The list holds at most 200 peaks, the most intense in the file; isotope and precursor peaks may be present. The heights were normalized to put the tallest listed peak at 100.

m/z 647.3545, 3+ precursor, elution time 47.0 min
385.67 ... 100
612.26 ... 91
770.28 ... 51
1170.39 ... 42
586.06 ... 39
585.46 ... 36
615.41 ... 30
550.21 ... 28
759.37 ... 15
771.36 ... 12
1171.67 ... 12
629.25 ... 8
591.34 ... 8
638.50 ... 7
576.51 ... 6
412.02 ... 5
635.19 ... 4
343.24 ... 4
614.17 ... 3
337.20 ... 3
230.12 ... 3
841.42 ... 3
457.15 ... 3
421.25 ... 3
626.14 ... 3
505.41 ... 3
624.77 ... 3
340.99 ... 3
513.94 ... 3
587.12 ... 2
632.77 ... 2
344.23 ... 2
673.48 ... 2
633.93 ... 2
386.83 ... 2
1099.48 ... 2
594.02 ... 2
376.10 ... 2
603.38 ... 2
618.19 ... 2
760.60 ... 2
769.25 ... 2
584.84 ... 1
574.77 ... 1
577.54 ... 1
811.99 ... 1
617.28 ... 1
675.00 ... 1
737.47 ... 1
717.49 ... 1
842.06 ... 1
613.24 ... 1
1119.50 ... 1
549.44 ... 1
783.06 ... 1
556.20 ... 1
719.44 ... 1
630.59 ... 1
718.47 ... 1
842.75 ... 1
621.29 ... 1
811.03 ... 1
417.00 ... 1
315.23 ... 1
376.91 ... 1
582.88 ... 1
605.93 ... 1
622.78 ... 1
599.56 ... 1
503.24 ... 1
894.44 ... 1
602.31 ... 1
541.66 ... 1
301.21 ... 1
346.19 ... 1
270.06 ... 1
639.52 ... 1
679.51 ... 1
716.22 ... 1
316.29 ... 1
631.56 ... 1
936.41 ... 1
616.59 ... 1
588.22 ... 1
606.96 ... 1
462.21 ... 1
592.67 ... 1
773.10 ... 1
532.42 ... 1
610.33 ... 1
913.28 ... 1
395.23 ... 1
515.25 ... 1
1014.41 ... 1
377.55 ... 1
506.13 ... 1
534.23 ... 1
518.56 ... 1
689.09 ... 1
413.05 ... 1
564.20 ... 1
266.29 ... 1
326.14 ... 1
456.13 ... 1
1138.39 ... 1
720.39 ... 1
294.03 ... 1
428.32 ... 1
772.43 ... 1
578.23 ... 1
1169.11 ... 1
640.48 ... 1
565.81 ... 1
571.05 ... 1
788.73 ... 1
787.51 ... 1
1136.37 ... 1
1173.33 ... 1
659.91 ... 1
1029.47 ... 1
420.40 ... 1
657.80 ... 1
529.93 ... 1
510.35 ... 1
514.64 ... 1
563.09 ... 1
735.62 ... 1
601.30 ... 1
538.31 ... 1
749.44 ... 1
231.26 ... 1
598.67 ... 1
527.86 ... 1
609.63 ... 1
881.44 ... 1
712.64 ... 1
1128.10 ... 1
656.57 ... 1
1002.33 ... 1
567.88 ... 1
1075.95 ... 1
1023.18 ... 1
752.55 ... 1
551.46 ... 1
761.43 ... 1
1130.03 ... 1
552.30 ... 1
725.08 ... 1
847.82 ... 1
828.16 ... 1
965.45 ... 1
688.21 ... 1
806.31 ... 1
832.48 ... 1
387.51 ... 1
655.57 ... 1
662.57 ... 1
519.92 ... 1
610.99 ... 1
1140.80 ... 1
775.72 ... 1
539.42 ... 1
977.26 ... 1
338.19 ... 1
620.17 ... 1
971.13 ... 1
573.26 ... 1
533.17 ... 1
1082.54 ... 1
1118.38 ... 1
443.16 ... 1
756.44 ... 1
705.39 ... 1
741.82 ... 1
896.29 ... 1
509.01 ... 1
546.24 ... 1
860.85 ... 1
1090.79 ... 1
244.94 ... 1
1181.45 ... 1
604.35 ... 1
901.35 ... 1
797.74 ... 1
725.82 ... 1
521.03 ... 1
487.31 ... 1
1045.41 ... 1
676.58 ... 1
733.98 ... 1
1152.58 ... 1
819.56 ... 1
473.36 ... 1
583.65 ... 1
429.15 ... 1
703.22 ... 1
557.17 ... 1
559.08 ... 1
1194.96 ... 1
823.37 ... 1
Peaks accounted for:
m/z 376.10: y1 +K(tmt)
m/z 673.48: y4 +PAE
m/z 337.20: y4++
m/z 770.28: y5 +P
m/z 385.67: y5++
m/z 841.42: y6 +A
m/z 421.25: y6++
m/z 591.34: y10++
m/z 759.37: b6
m/z 1099.48: b10
m/z 550.21: b10++
m/z 1170.39: b11 +A
m/z 586.06: b11++
m/z 771.36: y5 iso1
Ranking:
1. (tmt)-QSATAAPGDAAPPAEK(tmt), 99%
Precursor error: +0.0 ppm | Share of listed intensity explained: 48% | Backbone bonds with an ion: 5 of 15 | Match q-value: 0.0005 | From protein: Serine/threonine-protein phosphatase 1 regulatory subunit 10 (Ppp1r10, Q80W00) | Protein's organism: Mus musculus

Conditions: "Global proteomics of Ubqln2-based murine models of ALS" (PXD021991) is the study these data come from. Species in the dataset: Homo sapiens and Mus musculus. Conditions of this sample: material: hippocampus; tmt channels: Ubqln2 knockout and wild type littermates mixed; method: TMT10-plex SPS-MS3, Orbitrap Fusion; fraction: 8. Proteins were subjected to digestion with trypsin. MS2 fragmentation method: CID. Fragment m/z values are accurate only to about 0.5.